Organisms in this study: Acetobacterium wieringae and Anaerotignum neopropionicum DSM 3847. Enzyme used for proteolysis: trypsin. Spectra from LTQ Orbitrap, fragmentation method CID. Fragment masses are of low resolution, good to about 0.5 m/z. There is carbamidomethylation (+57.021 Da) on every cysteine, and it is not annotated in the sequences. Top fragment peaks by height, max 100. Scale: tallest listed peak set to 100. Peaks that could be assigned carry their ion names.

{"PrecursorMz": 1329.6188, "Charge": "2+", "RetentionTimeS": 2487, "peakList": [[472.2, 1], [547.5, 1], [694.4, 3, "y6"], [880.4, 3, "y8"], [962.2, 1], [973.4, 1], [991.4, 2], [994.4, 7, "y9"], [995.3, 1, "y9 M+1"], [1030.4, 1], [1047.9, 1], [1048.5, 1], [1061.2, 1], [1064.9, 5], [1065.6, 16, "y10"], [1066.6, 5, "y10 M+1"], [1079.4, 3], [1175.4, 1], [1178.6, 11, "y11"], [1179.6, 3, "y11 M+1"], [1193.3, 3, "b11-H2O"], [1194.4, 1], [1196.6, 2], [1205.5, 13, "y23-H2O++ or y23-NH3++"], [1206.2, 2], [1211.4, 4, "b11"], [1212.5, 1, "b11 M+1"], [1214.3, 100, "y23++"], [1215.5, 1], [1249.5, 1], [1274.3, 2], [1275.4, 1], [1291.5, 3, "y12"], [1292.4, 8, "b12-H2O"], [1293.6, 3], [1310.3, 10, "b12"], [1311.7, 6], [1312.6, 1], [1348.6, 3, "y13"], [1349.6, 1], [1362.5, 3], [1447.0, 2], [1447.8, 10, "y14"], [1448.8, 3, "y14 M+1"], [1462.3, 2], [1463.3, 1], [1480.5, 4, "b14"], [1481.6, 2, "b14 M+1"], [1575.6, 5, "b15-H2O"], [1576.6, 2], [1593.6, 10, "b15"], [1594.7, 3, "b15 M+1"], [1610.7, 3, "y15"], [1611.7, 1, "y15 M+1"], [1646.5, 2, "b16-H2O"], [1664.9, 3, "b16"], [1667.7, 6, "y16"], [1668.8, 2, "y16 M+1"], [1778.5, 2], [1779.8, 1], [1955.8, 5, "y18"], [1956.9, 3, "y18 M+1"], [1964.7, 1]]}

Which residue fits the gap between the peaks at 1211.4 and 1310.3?
A residue mass of 99.1, that of valine (V), matches the observed gap of 98.9.

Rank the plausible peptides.
ACPGTTDCQGYVGLIANGEFSEALK (0.99)

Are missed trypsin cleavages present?
Zero.

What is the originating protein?
Molybdopterin-dependent oxidoreductase (FXB42_01835, A0A5D0WW32, Acetobacterium wieringae), residues 107 to 131 (not unique: other genes encoding it, 1).

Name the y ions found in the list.
y6, y8, y9, y10, y11, y12, y13, y14, y15, y16, y18 and y23.